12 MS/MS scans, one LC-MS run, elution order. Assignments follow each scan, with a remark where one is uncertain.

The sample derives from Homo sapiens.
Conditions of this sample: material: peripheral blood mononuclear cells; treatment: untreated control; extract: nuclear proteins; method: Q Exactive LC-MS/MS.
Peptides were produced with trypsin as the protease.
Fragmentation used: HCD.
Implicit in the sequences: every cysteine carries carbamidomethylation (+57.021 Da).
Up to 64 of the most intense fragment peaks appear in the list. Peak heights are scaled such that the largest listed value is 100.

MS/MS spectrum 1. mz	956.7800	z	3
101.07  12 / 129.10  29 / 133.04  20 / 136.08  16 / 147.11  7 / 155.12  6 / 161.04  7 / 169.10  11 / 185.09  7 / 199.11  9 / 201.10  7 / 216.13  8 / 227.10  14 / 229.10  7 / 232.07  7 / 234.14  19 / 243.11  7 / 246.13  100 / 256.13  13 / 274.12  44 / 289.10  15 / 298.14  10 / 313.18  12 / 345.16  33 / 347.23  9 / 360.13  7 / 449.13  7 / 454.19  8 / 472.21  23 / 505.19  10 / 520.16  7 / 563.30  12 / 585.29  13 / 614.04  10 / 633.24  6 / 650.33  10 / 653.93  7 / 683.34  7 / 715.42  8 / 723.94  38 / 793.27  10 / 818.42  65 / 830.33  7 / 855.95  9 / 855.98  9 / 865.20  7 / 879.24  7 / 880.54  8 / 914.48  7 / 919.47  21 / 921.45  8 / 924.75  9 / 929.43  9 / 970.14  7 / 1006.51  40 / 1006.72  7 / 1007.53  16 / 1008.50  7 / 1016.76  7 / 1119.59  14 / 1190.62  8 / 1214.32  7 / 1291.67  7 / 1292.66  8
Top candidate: CIACQCPSKQN(+0.98)QTTAISTPASSEISK (30%); CIACQCPSKQNQTTAISTPASSEISK as its M+1 isotope (30%); CIACQCPSKQNQ(+0.98)TTAISTPASSEISK (20%); CIACQCPSKQ(+0.98)NQTTAISTPASSEISK (15%)
From protein: E3 SUMO-protein ligase RanBP2 (RANBP2, P49792)
Annotation (first sequence):
  101.07 immonium Q
  129.10 y1-H2O
  133.04 a1
  147.11 y1
  169.10 internal-PA
  185.09 internal-PS
  199.11 internal-TP
  216.13 y2-H2O
  232.07 internal-AC
  234.14 y2
  246.13 a2
  256.13 internal-PAS
  274.12 b2
  289.10 internal-CQ
  313.18 internal-PSK
  345.16 b3
  347.23 y3
  360.13 internal-ACQ
  449.13 internal-CQC
  472.21 internal-PASSE
  505.19 b4
  520.16 internal-ACQC
  563.30 y5
  585.29 internal-PASSEI
  633.24 b5
  650.33 y6
  793.27 b6
  818.42 y8
  919.47 y9
  1006.51 y10
  1119.59 y11
  1190.62 y12
  1291.67 y13

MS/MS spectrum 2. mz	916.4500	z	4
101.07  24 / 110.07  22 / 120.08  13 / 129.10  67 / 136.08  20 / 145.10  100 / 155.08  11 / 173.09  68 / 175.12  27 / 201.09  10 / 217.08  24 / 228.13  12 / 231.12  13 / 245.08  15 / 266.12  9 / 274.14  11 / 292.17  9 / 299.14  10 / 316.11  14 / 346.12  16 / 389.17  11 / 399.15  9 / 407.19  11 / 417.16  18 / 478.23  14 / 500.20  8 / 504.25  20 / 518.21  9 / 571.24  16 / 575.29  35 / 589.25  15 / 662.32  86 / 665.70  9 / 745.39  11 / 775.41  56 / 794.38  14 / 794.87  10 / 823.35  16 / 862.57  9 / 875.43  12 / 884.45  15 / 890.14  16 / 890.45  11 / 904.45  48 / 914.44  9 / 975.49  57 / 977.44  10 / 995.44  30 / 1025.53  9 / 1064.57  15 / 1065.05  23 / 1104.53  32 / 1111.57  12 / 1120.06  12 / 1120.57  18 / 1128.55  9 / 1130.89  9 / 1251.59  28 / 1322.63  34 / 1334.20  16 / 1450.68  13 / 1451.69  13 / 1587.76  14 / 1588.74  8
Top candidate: TATDEAYKDPSNLQGKVQKHQAFEAELSANQSR as its M+1 isotope (65%); TATDEAYKDPSN(+0.98)LQGKVQKHQAFEAELSANQSR (5%); TATDEAYKDPSNLQGKVQKHQ(+0.98)AFEAELSANQSR (5%); TATDEAYKDPSNLQGKVQ(+0.98)KHQAFEAELSANQSR (5%)
From protein: Spectrin alpha chain, non-erythrocytic 1 (SPTAN1, Q13813)
Annotation (first sequence):
  101.07 immonium Q
  110.07 immonium H
  120.08 immonium F
  136.08 immonium Y
  145.10 a2
  155.08 b2-H2O
  173.09 b2
  175.12 y1
  201.09 internal-EA
  217.08 internal-TD
  228.13 internal-NL
  245.08 internal-DE
  266.12 internal-HQ
  274.14 b3
  292.17 internal-YK
  299.14 internal-PSN
  316.11 internal-DEA
  346.12 internal-TDE
  389.17 b4
  407.19 internal-YKD
  417.16 internal-ATDE
  478.23 internal-AYKD
  500.20 b5-H2O
  504.25 y4
  518.21 b5
  571.24 b6-H2O
  575.29 y5
  589.25 b6
  662.32 y6
  775.41 y7
  794.38 y14 2+
  904.45 y8
  975.49 y9
  995.44 b9
  1104.53 y10
  1120.06 y20-NH3 2+
  1120.57 y20-NH3 2+ 13C
  1251.59 y11
  1322.63 y12
  1334.20 y24 2+
  1450.68 y13
  1451.69 y13 13C
  1587.76 y14

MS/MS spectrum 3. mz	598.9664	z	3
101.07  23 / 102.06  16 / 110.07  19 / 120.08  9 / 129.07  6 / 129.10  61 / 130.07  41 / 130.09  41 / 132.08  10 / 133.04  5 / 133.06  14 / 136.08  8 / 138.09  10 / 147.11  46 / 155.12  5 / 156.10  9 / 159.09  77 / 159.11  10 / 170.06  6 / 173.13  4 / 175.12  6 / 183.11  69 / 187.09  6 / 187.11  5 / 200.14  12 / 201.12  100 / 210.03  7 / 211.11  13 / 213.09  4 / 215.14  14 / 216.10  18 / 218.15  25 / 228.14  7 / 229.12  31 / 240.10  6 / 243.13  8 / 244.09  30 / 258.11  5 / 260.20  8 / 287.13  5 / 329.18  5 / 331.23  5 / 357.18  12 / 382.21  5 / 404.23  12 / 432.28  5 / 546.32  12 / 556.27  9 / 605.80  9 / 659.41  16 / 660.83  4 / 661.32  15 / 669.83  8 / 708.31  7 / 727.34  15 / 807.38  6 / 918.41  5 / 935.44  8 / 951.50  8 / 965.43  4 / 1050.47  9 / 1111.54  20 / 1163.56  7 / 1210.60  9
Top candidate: EVLDQVCYRVEWAK (99%)
Monoisotopic mass: 1793.8771 Da
From protein: Splicing factor 3A subunit 1 (SF3A1, Q15459)
Residues the ladder does not order: E1-V2, Y8-R9, V10-E11
Annotation:
  101.07 immonium Q
  102.06 a1
  129.10 y1-H2O
  130.09 y1-NH3
  133.04 immonium C(cam)
  136.08 immonium Y
  147.11 y1
  159.09 immonium W
  200.14 y2-H2O
  201.12 a2
  211.11 b2-H2O
  216.10 internal-DQ-CO
  218.15 y2
  228.14 internal-QV
  229.12 b2
  244.09 internal-DQ
  357.18 internal-LDQ
  404.23 y3
  556.27 y8 2+
  605.80 y9 2+
  660.83 y10-H2O 2+
  661.32 y10-NH3 2+
  669.83 y10 2+
  727.34 y11 2+
  951.50 y7
  1111.54 y8
  1163.56 b9
  1210.60 y9

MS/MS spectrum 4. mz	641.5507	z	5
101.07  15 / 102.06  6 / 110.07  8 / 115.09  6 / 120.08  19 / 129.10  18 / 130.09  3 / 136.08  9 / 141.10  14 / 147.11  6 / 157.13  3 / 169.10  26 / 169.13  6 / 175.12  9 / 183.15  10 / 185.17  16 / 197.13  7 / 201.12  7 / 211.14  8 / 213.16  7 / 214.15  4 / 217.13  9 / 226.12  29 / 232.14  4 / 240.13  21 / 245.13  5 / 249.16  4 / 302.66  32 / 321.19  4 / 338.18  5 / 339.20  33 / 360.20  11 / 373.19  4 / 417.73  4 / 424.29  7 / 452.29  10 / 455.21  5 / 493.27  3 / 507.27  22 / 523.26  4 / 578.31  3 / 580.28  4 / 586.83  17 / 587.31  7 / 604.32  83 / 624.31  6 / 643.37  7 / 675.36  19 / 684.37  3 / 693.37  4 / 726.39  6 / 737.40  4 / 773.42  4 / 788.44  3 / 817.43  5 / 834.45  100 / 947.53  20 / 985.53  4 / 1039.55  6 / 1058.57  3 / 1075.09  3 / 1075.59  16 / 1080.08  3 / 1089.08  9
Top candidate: LVNNGEKLEFLHKTPVEEVPAAIAPFQGR (90%)
Monoisotopic mass: 3202.7139 Da
From protein: Splicing factor 3B subunit 3 (SF3B3, Q15393)
Residues the ladder does not order: L1-V2, N3-E18, P20-A22
Annotation:
  101.07 immonium Q
  102.06 immonium E
  110.07 immonium H
  120.08 immonium F
  175.12 y1
  185.17 a2
  213.16 b2
  232.14 y2
  240.13 internal-PAA
  302.66 y5 2+
  338.18 y6 2+
  339.20 internal-VPAA
  360.20 y3
  373.19 internal-PFQ
  455.21 internal-PVEE
  507.27 y4
  604.32 y5
  675.36 y6
  693.37 b18 3+
  726.39 b19 3+
  737.40 b7-H2O
  788.44 y7
  1039.55 b18 2+
  1080.08 b19-H2O 2+
  1089.08 b19 2+

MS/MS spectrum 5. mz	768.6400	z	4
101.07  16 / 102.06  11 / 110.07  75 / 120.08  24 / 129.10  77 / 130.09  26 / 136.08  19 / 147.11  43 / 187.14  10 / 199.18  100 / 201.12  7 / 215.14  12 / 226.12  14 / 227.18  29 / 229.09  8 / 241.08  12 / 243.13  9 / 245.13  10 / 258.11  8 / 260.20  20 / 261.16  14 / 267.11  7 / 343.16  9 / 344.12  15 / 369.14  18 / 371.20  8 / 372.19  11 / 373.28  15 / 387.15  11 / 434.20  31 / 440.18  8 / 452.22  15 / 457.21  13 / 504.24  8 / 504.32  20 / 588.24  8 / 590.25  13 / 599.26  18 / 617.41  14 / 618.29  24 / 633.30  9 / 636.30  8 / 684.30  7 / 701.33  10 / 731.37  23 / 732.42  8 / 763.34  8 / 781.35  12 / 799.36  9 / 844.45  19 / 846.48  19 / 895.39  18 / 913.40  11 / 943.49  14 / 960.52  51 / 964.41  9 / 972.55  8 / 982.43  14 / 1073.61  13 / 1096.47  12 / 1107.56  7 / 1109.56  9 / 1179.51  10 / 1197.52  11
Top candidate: LLEEQLQHEISN(+0.98)KMEEFKILNDQNK (50%); LLEEQ(+0.98)LQHEISNKMEEFKILNDQNK (20%); LLEEQLQ(+0.98)HEISNKMEEFKILNDQNK (15%)
Too few site-determining ions to place the modification firmly.
From protein: Kinectin (KTN1, Q86UP2)
Annotation (first sequence):
  101.07 immonium Q
  102.06 immonium E
  110.07 immonium H
  120.08 immonium F
  129.10 y1-H2O
  130.09 y1-NH3
  147.11 y1
  199.18 a2
  227.18 b2
  261.16 y2
  343.16 internal-LND
  369.14 internal-EEQ-H2O
  371.20 y3-H2O
  372.19 y3-NH3
  387.15 internal-EEQ
  504.24 y4
  618.29 y5
  731.37 y6
  844.45 y7
  972.55 y8

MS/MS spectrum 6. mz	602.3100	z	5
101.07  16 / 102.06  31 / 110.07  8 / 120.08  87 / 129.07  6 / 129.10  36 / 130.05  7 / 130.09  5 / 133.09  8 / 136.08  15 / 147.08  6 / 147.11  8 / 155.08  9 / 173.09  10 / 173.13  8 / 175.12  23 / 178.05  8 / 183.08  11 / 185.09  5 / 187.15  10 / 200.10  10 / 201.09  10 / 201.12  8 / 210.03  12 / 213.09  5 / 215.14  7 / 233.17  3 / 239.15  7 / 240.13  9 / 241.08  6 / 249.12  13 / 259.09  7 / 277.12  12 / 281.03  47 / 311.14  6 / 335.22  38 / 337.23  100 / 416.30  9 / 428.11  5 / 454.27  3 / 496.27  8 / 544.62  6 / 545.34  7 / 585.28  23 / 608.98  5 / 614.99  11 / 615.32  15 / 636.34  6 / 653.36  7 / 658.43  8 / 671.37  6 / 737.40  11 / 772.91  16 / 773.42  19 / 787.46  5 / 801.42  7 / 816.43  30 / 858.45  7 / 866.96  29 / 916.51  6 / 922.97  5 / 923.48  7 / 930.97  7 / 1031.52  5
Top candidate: QKLTAEFEEAQTSACRLQEELEKLR (99%)
Monoisotopic mass: 3006.5080 Da
From protein: Ribosome-binding protein 1 (RRBP1, Q9P2E9)
Residues the ladder does not order: Q1-E6, F7-A10, C15-Q18, K23-L24
Annotation:
  101.07 a1
  102.06 immonium E
  120.08 immonium F
  175.12 y1
  239.15 b2-H2O
  240.13 b2-NH3
  416.30 y3
  454.27 b4-NH3
  544.62 y13 3+
  545.34 y4
  653.36 b6-H2O
  658.43 y5
  671.37 b6
  737.40 y11 2+
  772.91 y12 2+
  773.42 y12 2+ 13C
  787.46 y6
  801.42 b7-NH3
  816.43 y13 2+
  858.45 y14-NH3 2+
  866.96 y14 2+
  916.51 y7
  930.97 y15 2+

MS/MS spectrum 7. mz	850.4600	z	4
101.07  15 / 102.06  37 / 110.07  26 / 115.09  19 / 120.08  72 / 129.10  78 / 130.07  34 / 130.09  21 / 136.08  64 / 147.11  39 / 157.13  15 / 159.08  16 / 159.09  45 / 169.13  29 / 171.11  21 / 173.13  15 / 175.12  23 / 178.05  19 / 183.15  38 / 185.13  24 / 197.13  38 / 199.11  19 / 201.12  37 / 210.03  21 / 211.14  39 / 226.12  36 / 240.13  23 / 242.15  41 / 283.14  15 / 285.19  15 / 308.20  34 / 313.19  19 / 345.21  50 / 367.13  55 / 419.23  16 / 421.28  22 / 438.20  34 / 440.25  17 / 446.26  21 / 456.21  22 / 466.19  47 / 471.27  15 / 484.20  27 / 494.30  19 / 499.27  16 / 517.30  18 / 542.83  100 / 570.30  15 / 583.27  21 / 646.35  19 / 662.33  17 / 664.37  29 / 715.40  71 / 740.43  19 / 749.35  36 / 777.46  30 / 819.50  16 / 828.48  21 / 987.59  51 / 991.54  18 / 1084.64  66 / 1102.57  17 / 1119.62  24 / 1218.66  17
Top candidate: LAGAWASEAYSPQGLKPVVSTEAPPIIFATPTK as its M+1 isotope (90%)
Monoisotopic mass: 3396.7969 Da
From protein: Cytochrome c oxidase subunit 7A2-like, mitochondrial (COX7A2L, O14548)
Residues the ladder does not order: L1-A2, S7-A23, P25-I26, P31-T32
Annotation:
  101.07 immonium Q
  102.06 immonium E
  120.08 immonium F
  129.10 y1-H2O
  130.09 y1-NH3
  136.08 immonium Y
  147.11 y1
  157.13 a2
  159.09 immonium W
  185.13 b2
  242.15 b3
  283.14 internal-PQG
  285.19 a4
  308.20 internal-PPI
  313.19 b4
  345.21 y3
  421.28 internal-PPII
  446.26 y4
  471.27 a5
  494.30 y9 2+
  499.27 b5
  517.30 y5
  542.83 y10 2+
  570.30 b6
  664.37 y6
  777.46 y7
  987.59 y9
  1084.64 y10

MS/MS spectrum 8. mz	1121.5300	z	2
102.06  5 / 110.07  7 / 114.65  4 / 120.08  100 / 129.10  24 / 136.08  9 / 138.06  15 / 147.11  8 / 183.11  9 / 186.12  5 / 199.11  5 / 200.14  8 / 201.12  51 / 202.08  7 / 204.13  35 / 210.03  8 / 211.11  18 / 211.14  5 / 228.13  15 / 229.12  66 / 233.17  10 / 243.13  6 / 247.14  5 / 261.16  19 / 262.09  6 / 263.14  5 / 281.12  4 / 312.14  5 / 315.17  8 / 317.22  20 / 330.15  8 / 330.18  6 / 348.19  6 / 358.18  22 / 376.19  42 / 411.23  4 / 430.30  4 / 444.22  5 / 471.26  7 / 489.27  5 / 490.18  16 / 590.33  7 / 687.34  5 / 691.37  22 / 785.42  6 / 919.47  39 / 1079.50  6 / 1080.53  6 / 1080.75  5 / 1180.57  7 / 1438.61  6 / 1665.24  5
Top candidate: EVFLSNLEETCPMTCILGK as its M+1 isotope (65%); EVFLSN(+0.98)LEETCPMTCILGK (25%)
A deamidated peptide is hard to tell from a heavier isotope of the unmodified one.
From protein: Protein polybromo-1 (PBRM1, Q86U86)
Annotation (first sequence):
  102.06 a1
  120.08 immonium F
  129.10 y1-H2O
  147.11 y1
  186.12 y2-H2O
  200.14 internal-NL-CO
  201.12 a2
  202.08 internal-SN
  204.13 y2
  211.11 b2-H2O
  228.13 internal-NL
  229.12 b2
  233.17 internal-FL-CO
  243.13 internal-LE
  247.14 internal-VF
  261.16 internal-FL
  262.09 internal-TC
  312.14 internal-PMT-H2O
  315.17 internal-LSN
  317.22 y3
  330.15 internal-PMT
  348.19 a3
  358.18 b3-H2O
  376.19 b3
  430.30 y4
  471.26 b4-H2O
  489.27 b4
  490.18 internal-TCPM
  590.33 y5
  691.37 y6
  785.42 b7-H2O
  919.47 y8
  1079.50 y9

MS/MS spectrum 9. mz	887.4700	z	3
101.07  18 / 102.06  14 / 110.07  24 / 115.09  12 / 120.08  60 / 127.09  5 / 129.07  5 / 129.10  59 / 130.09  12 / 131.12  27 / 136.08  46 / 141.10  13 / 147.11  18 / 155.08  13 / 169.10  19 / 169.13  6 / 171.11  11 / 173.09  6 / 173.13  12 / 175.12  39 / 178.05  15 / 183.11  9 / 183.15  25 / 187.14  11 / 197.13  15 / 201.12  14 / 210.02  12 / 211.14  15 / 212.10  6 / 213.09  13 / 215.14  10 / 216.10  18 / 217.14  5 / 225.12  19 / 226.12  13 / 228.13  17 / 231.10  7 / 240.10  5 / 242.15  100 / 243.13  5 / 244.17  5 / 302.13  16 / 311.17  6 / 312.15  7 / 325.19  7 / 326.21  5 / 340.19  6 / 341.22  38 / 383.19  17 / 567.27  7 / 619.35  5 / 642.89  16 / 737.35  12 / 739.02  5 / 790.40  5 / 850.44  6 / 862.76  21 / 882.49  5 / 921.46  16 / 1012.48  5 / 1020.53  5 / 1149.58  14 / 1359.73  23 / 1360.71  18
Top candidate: IQVISQSSTELNPIEVAIDEMSKK as its M+1 isotope (90%)
Monoisotopic mass: 2658.3786 Da
From protein: Dedicator of cytokinesis protein 10 (DOCK10, Q96BY6)
Residues the ladder does not order: I1-Q2, I4-N12, P13-I14, D19-K23
Annotation:
  101.07 immonium Q
  102.06 immonium E
  129.10 y1-H2O
  130.09 y1-NH3
  147.11 y1
  225.12 b2-NH3
  242.15 b2
  325.19 internal-LNP
  340.19 internal-PIE
  341.22 b3
  737.35 y6
  850.44 y7
  921.46 y8
  1020.53 y9
  1149.58 y10
  1359.73 y12

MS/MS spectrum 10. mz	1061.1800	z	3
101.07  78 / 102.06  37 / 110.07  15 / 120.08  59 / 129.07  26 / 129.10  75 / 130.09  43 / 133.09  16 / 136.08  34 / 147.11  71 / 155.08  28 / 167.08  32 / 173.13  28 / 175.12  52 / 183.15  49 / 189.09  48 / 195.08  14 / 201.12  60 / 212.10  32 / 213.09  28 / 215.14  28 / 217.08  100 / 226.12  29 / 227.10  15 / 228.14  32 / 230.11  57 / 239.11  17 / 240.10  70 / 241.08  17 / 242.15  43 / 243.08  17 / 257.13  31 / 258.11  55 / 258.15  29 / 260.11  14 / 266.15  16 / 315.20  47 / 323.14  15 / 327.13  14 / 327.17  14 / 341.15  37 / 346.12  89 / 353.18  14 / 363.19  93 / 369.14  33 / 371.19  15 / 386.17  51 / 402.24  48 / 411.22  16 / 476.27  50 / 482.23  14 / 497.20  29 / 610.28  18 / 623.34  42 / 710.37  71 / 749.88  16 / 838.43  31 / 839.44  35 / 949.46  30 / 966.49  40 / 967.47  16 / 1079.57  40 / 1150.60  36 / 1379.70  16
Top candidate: SEEMQTVQ(+0.98)QEQLLQETQALQQSFLSEK (20%); SEEMQTVQQ(+0.98)EQLLQETQALQQSFLSEK (20%); SEEMQTVQQEQLLQ(+0.98)ETQALQQSFLSEK (15%); SEEMQ(+0.98)TVQQEQLLQETQALQQSFLSEK (15%)
Too few site-determining ions to place the modification firmly.
Annotation (first sequence):
  101.07 immonium Q
  102.06 immonium E
  120.08 immonium F
  129.10 y1-H2O
  130.09 y1-NH3
  147.11 y1
  189.09 a2
  217.08 b2
  258.15 y2-H2O
  346.12 b3
  353.18 internal-EQL-H2O
  363.19 y3
  371.19 internal-EQL
  386.17 internal-QEQ
  476.27 y4
  623.34 y5
  710.37 y6
  838.43 y7
  949.46 y8-NH3
  966.49 y8
  1079.57 y9
  1150.60 y10
  1379.70 y12

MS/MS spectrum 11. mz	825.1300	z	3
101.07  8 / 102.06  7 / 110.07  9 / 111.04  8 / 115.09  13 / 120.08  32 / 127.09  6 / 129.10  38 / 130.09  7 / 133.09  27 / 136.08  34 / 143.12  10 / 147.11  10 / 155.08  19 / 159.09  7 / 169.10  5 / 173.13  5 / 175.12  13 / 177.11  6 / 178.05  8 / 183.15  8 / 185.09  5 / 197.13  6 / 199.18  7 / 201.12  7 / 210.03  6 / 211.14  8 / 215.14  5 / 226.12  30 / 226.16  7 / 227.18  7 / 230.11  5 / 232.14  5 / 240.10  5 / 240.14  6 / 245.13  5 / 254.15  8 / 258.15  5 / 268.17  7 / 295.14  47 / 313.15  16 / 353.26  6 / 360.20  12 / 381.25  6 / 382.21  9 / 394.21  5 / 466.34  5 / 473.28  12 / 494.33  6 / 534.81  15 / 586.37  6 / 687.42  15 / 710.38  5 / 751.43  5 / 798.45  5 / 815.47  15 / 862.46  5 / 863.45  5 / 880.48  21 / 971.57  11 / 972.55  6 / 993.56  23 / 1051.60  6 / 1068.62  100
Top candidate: LGPLLEQEIPQSVPGVQTLLGAGR as its M+1 isotope (70%); LGPLLEQEIPQ(+0.98)SVPGVQTLLGAGR (20%)
A deamidated peptide is hard to tell from a heavier isotope of the unmodified one.
From protein: PH-interacting protein (PHIP, Q8WWQ0)
Annotation (first sequence):
  101.07 immonium Q
  102.06 immonium E
  143.12 a2
  175.12 y1
  232.14 y2
  254.15 internal-VPG
  268.17 b3
  295.14 internal-PQS-H2O
  313.15 internal-PQS
  353.26 a4
  360.20 y4
  381.25 b4
  382.21 internal-PGVQ
  466.34 a5
  473.28 y5
  494.33 b5
  534.81 y11 2+
  586.37 y6
  687.42 y7
  710.38 internal-PLLEQE
  751.43 b7
  798.45 y8-NH3
  815.47 y8
  862.46 b8-H2O
  863.45 b8-NH3
  880.48 b8
  971.57 y10
  993.56 b9
  1051.60 y11-NH3
  1068.62 y11

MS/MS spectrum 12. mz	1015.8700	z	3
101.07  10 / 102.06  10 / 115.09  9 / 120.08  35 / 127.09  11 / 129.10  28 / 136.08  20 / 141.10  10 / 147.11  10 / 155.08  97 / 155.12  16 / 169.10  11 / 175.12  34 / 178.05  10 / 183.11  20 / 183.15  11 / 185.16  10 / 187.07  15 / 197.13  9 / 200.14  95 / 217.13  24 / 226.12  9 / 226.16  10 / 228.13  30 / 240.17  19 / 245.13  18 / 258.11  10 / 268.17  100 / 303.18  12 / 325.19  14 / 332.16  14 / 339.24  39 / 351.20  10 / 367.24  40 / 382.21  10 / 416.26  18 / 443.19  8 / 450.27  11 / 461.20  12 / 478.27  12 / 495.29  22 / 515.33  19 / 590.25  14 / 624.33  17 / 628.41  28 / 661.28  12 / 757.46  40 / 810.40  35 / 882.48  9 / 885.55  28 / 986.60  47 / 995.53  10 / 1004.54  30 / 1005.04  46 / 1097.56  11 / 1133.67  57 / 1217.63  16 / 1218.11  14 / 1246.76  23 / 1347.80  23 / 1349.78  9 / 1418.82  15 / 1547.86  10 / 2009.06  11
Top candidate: NLPGLVQEGEPFSEEATLFTKELVLQR as its M+1 isotope (90%)
Monoisotopic mass: 3043.5866 Da
From protein: Staphylococcal nuclease domain-containing protein 1 (SND1, Q7KZF4)
Residues the ladder does not order: N1-L2, V6-E8, G9-E10, P11-F12, S13-A16
Annotation:
  101.07 immonium Q
  102.06 immonium E
  120.08 immonium F
  127.09 internal-PG-CO
  155.08 internal-PG
  175.12 y1
  187.07 internal-EG
  200.14 a2
  217.13 internal-PF-CO
  228.13 b2
  245.13 internal-PF
  258.11 internal-QE
  268.17 internal-LPG
  303.18 y2
  325.19 b3
  332.16 internal-PFS
  367.24 internal-PGLV
  382.21 b4
  416.26 y3
  461.20 internal-EPFS
  478.27 b5-NH3
  495.29 b5
  515.33 y4
  590.25 internal-PFSEE
  624.33 internal-PGLVQE
  628.41 y5
  661.28 internal-PFSEEA
  757.46 y6
  882.48 y15 2+
  885.55 y7
  986.60 y8
  995.53 y17-H2O 2+
  1004.54 y17 2+
  1005.04 y17 2+ 13C
  1097.56 y19 2+
  1133.67 y9
  1246.76 y10
  1347.80 y11